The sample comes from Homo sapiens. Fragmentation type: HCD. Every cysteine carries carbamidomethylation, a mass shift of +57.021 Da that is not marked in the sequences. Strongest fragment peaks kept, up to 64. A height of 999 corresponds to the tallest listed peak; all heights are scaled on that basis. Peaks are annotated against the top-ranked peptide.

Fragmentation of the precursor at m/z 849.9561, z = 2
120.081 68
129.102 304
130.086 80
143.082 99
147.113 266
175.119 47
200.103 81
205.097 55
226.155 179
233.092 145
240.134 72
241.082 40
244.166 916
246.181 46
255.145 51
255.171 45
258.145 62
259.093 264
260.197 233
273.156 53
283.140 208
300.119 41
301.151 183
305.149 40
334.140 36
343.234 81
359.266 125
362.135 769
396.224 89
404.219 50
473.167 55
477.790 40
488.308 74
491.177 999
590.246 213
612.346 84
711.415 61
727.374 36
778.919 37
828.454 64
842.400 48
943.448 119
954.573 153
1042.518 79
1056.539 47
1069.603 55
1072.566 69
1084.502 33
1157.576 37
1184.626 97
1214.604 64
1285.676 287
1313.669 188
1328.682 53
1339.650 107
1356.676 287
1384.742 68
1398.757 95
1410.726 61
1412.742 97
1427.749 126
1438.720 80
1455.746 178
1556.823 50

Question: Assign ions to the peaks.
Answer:
y1 +K: 147.113
y2 +P: 244.166
y3 +V: 343.234
y8: 954.573
y8 2+: 477.790
y9 +D: 1069.603
y10 +D: 1184.626
y11 +T: 1285.676
y12 +I: 1398.757
y14 +GT: 1556.823
y14 2+: 778.919
b1 +[+43.0058]-V: 143.082
b2 +G: 200.103
b3 +T: 301.151
b12: 1356.676
b13 +V: 1455.746
y1-H2O: 129.102
y1-NH3: 130.086
y2-H2O: 226.155
b3-H2O: 283.140
b4-H2O: 396.224
b12-NH3: 1339.650
b13-NH3: 1438.720
a3: 273.156
a12: 1328.682
a13: 1427.749

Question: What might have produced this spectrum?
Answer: [+43.0058]-VGTITDDVRVQEVPK
Est. probability: 99%

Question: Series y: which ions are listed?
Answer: y1, y2, y3, y8, y9, y10, y11, y12 and y14.